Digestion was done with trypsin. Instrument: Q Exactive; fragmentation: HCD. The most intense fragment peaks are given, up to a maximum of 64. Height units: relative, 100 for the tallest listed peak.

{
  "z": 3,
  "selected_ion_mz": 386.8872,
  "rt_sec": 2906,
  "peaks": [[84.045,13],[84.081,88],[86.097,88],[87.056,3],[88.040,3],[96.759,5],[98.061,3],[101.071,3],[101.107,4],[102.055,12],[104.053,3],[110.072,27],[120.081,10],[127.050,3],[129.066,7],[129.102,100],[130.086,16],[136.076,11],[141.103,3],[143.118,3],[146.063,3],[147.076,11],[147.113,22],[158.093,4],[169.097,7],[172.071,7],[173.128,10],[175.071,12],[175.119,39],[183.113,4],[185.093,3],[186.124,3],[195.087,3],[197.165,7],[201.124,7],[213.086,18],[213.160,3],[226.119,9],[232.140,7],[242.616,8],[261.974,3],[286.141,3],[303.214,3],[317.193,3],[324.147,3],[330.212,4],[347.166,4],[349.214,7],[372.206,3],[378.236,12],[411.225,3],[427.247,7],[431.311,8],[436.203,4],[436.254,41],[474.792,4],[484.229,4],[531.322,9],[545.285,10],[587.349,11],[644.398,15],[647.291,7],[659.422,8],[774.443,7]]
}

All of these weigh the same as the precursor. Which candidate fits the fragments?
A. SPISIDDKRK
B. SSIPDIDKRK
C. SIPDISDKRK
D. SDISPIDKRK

B fits best. A count of matched b and y ions gives 5 for A, 8 for B, 5 for C and 5 for D.

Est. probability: 99%
Peak identities:
  129.102 y1-H2O
  86.097 Imm-L/I
  84.081 Imm-K-NH3
  436.254 y7^2
  147.113 y1
  130.086 y1-NH3
  175.071 b2
  147.076 a2
  431.311 y3
  659.422 y5
  774.443 y6
  427.247 y7-H2O^2
  330.212 y5^2
  101.107 Imm-K
  303.214 y2
  88.040 Imm-D